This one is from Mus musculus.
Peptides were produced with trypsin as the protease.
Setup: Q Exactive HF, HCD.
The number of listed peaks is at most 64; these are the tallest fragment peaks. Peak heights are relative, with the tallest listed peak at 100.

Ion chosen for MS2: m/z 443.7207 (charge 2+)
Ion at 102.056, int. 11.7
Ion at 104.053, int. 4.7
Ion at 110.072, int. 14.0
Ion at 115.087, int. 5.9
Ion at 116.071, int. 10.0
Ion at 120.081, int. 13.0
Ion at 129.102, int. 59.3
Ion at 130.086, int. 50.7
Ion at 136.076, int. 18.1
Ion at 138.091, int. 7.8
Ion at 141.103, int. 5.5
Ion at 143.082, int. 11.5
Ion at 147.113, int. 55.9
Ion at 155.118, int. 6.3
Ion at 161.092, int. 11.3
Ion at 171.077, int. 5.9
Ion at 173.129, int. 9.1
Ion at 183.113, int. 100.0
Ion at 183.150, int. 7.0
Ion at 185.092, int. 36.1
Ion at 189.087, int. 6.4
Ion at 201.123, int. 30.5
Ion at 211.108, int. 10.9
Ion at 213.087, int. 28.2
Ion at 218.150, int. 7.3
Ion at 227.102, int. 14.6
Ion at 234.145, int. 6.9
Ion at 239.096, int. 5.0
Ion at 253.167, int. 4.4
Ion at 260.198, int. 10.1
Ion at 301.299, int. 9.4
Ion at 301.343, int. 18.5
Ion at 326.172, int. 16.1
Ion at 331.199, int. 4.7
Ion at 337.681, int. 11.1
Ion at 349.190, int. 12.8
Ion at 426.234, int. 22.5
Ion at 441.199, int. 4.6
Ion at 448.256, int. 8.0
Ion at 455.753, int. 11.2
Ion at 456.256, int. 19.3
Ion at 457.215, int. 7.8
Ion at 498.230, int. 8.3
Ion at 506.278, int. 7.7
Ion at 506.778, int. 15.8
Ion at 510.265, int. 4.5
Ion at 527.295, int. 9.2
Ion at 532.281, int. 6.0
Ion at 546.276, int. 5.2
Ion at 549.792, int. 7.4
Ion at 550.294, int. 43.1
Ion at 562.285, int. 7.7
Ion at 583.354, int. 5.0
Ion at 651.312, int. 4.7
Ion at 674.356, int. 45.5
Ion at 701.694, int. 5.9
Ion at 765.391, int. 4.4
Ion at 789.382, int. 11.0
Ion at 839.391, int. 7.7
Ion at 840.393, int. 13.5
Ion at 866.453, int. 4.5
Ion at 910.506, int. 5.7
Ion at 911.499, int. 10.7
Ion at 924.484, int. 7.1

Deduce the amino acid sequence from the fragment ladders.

The precursor ion (m/z 443.7207, charge 2+) has a neutral mass of 885.427 Da.

y series, C-terminal residue first, counted from water plus a proton (19.018):
y1 147.113: +128.095 = K
y2 218.150: +71.037 = A
y3 349.190: +131.040 = M
y4 448.256: +99.066 = V
y6 674.356: +226.100 = a gap consistent with E + P
y7 789.382: +115.026 = D
Gap from the last y ion to MH+: 97.05 = P

These steps get as far as PD<gap 226.100>VMAK, leaving the gaps open.

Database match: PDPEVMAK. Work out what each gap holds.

The gap of 226.100 is PE, calculated 226.095.
Whole peptide: calculated 885.427 Da, measured 885.427.

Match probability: 99%
Peaks accounted for:
147.113: y1 +K
218.150: y2 +A
349.190: y3 +M
448.256: y4 +V
674.356: y6 +PE
337.681: y6^2
789.382: y7 +D
213.087: b2 +PD
129.102: y1-H2O
130.086: y1-NH3
201.123: y2-NH3
185.092: a2
326.172: int PEV
441.199: int DPEV
457.215: int PEVM
102.056: Imm-E
104.053: Imm-M